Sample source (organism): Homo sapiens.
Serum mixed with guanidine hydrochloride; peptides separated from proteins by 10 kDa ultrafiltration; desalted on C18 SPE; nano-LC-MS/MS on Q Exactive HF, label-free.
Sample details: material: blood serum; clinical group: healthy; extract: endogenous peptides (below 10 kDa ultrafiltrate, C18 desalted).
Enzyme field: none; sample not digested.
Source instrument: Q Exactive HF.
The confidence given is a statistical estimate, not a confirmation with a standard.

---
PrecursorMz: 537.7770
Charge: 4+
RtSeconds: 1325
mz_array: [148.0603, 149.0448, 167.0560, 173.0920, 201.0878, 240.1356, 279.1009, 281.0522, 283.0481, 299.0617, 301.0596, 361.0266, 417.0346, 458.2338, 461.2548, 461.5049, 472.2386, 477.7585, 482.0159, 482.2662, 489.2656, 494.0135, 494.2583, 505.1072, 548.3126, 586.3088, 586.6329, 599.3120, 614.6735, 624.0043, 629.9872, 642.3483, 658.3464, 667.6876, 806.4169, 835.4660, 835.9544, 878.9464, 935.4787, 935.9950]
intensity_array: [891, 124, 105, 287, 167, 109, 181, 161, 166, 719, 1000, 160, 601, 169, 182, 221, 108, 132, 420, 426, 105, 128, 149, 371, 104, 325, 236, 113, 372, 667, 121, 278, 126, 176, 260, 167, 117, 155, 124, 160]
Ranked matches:
1. AEKEKEKIEREKEELME (90%)
Mods: none
Theoretical neutral mass: 2147.0780 Da
Matched intensity: 27%
Cleavages seen: 5 of 16
Source protein: Moesin (MSN, P26038)
Taxon: Homo sapiens
Identified fragments: y1 148.0603 | b15+++ 624.0043 | b5 586.3088 | a2 173.0920 | y2 279.1009 | b16+++ 667.6876 | b2 201.0878 | b14++ 878.9464